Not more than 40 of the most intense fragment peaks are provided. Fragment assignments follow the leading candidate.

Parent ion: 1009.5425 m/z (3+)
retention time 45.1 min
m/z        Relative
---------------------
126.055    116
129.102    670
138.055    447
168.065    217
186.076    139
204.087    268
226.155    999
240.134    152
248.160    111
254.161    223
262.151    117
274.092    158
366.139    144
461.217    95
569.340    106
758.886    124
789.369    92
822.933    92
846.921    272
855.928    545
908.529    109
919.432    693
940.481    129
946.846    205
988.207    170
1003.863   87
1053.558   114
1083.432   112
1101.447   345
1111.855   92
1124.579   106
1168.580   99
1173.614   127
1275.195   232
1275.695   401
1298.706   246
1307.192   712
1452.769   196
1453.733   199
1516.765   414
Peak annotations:
248.160 → y2
1516.765 → y13
758.886 → y13^2+
822.933 → y14^2+
1173.614 → y21^2+
1307.192 → y24^2+
946.846 → y26^3+
129.102 → y1-H2O
1452.769 → y13-CH4SO
1275.195 → y24-CH4SO^2+
988.207 → parent-CH4SO^3+
1003.863 → parent-NH3^3+
1275.695 → y24-CH4SO^2+ iso1
Possible peptides: {"TSPKPAVVETVTTAKPQQIQALM[+15.9949]DEVTK": "60%"}
Measured neutral mass: 3025.606 Da

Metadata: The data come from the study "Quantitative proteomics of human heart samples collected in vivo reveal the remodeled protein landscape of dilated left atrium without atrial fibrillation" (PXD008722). The analysed material came from Homo sapiens. Recorded for this sample: material: right atrium biopsy; clinical group: mitral valve regurgitation; fraction: 8. The peptides come from proteins digested with trypsin. Instrument: Q Exactive (fragmentation by HCD).